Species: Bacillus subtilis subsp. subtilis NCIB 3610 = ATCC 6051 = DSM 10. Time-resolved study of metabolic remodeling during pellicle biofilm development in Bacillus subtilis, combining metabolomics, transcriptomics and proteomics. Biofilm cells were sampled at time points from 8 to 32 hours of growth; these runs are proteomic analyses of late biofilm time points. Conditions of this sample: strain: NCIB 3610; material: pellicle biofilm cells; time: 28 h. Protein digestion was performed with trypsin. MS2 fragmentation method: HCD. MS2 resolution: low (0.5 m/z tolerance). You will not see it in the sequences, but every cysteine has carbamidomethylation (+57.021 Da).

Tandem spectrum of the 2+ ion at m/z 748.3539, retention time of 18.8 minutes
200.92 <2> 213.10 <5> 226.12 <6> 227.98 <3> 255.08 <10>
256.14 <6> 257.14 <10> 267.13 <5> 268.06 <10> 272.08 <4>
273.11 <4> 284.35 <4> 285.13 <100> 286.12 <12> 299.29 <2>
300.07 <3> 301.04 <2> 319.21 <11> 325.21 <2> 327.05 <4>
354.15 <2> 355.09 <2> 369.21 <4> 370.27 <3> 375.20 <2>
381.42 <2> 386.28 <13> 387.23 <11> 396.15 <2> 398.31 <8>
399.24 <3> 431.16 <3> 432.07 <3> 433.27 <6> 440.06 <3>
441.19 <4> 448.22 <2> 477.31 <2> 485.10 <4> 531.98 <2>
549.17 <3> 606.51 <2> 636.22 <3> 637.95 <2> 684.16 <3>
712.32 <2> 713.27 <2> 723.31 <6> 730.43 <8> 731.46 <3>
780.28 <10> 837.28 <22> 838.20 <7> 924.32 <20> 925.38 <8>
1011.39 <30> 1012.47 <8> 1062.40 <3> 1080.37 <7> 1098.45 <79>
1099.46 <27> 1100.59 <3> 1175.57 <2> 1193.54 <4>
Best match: NAVISSSGGSSTEGSR (99%)
Theoretical neutral mass: 1494.6910 Da
Error: +1.5 ppm
Explained intensity: 71%
Bond coverage: 11 of 15
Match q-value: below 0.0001
Protein match: Putative phage-related protein YobO (yobO, O34433)
Location: 560-575
Organism: Bacillus subtilis
Residues whose order the peaks leave open: N1-V3, G14-R16
Peak identities:
319.21 → y3
448.22 → y4
549.17 → y5
636.22 → y6
723.31 → y7
780.28 → y8
837.28 → y9
924.32 → y10
1011.39 → y11
1098.45 → y12
285.13 → b3
398.31 → b4
485.10 → b5
431.16 → y4-NH3
1080.37 → y12-H2O
1193.54 → y13-H2O
267.13 → b3-H2O
268.06 → b3-NH3
257.14 → a3
399.24 → b4 isotope
838.20 → y9 isotope
925.38 → y10 isotope
1012.47 → y11 isotope
1099.46 → y12 isotope